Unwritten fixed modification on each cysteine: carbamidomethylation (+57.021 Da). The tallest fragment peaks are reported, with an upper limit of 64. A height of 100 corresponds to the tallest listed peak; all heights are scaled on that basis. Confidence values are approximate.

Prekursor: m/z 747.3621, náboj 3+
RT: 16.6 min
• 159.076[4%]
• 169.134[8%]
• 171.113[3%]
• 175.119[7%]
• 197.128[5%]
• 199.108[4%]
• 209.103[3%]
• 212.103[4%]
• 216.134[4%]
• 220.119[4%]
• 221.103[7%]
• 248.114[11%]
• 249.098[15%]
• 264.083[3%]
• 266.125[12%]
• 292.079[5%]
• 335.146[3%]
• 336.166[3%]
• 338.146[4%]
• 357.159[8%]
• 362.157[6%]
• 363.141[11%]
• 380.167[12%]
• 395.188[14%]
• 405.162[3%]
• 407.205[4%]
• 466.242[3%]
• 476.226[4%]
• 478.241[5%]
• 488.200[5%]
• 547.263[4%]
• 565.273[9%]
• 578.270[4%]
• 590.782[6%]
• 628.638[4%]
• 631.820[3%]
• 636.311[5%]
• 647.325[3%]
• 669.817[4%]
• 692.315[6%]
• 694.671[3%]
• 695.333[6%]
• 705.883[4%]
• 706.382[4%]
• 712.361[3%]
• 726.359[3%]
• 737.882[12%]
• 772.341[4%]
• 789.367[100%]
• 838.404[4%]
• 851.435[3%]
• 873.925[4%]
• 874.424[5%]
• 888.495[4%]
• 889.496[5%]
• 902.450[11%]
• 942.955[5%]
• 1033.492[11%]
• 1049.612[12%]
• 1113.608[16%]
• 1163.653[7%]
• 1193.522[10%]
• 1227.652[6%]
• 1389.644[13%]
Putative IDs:
1. SAPTHAASKPVCMIPNCAATR (prob. 99%)
Formula: C92H154N30O29S3
Backbone bonds with an ion: 12 of 20
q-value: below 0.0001
Taxon: Aliivibrio salmonicida
Measured neutral mass: 2239.064 Da
Order taken from the database: S1-A2, P3-H5, S8-K9, P10-V11, C17-T20
Interpreted peaks: y1 175.119, y5 578.270, y6 692.315, y7 789.367, y7++ 395.188, y8 902.450, y9 1033.492, y10 1193.522, y12 1389.644, y15++ 838.404, y16++ 873.925, y19+++ 694.671, b2 159.076, b6 565.273, b7 636.311, b9 851.435, b13++ 669.817, b14++ 726.359, y6-NH3++ 338.146, y7-NH3 772.341, b5-H2O 476.226, b6-H2O 547.263, internal-PV-CO 169.134, internal-PT-CO 171.113, internal-PV 197.128, internal-PT 199.108, internal-HA 209.103, internal-PN 212.103, internal-SK 216.134, internal-CM-CO 264.083, internal-CM 292.079, internal-PTH 336.166, internal-PVC 357.159, internal-CMI 405.162, internal-APTH 407.205, internal-PTHAA 478.241, internal-PVCM 488.200, y16++ isotope 874.424

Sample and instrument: Source species: Aliivibrio salmonicida LFI1238. Recorded for this sample: strain: LFI1238; medium: minimal medium with 1% beta-chitin as sole carbon source; time: mid-exponential phase. The peptides come from proteins digested with trypsin. Acquired on Q Exactive with HCD.